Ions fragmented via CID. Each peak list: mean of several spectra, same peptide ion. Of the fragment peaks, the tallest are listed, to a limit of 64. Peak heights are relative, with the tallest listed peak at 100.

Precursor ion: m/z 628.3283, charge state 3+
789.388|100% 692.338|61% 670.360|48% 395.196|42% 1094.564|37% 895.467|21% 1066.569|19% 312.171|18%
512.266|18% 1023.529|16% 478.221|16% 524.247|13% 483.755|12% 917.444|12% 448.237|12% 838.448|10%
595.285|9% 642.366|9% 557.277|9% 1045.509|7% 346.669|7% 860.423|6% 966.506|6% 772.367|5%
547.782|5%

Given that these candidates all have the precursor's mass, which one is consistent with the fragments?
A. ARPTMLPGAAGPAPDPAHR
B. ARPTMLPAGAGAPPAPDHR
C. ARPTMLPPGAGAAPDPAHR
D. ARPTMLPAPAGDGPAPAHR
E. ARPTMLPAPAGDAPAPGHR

B
The matched b and y ions number 14 for A, 21 for B, 6 for C, 5 for D and 5 for E.

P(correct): 99%
Peak assignments: 312.171 is y2; 524.247 is y4; 595.285 is y5; 692.338 is y6; 346.669 is y6^2; 789.388 is y7; 395.196 is y7^2; 860.423 is y8; 917.444 is y9; 1045.509 is y11; 557.277 is b5; 670.360 is b6; 838.448 is b8; 895.467 is b9; 448.237 is b9^2; 966.506 is b10; 483.755 is b10^2; 1023.529 is b11; 512.266 is b11^2; 1094.564 is b12; 547.782 is b12^2; 772.367 is y7-NH3; 642.366 is a6; 1066.569 is a12; 478.221 is int PPAPD